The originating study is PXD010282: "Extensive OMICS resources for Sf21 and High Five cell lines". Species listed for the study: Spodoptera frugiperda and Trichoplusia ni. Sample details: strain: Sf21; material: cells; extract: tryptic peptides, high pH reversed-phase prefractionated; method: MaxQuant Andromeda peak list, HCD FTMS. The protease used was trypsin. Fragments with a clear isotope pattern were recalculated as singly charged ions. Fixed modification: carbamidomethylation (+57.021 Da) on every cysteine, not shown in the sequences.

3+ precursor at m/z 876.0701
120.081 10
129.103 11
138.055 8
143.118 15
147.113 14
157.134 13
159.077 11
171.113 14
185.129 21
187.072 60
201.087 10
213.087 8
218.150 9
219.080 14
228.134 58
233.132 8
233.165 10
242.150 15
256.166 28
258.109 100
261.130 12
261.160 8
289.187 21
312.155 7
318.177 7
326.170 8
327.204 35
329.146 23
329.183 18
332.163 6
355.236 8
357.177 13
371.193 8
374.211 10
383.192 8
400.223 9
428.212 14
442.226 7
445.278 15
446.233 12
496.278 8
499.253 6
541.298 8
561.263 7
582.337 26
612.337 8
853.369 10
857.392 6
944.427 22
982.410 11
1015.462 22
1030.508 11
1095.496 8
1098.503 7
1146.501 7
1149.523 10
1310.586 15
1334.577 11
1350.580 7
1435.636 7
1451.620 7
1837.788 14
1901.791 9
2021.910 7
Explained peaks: 258.109 -> b3+, 187.072 -> b2+, 228.134 -> internal GVA, 256.166 -> internal ALA, 582.337 -> y6+, 944.427 -> y9+, 1015.462 -> y10+, 289.187 -> y3+, 185.129 -> internal AL, 329.183 -> a4+, 143.118 -> internal AV-CO, 445.278 -> y5+, 242.150 -> internal AVA, 428.212 -> b5+, 171.113 -> internal AV, 219.080 -> internal AM[+15.9949], 147.113 -> y1+, 1837.788 -> y18-CH4SO+, 157.134 -> internal AL-CO, 357.177 -> b4+, 1334.577 -> y13+, 159.077 -> a2+, 129.103 -> y1-H2O+, 201.087 -> internal EA, 1901.791 -> y18+, 218.150 -> y2+, 400.223 -> a5+, 355.236 -> internal AVAL, 371.193 -> internal EAVA, 541.298 -> b6+, 612.337 -> b7+, 1435.636 -> y14+, 1146.501 -> y11+, 2021.910 -> y20-CH4SO+, 332.163 -> internal IAM[+15.9949], 857.392 -> y8+
Suggested sequence: GEAVALAIAM[+15.9949]M[+15.9949]TTSTMASCDHGVAAK (likely); alternatively GEAVALAIAMM[+15.9949]TTSTM[+15.9949]ASCDHGVAAK (long shot); alternatively GEAVALAIAM[+15.9949]MTTSTM[+15.9949]ASCDHGVAAK (long shot)
The doubt is over which residue is modified.
Protein match: H/ACA ribonucleoprotein complex subunit 4 (LOC118278586, A0A2H1VJ55)
Neutral mass: 2625.188 Da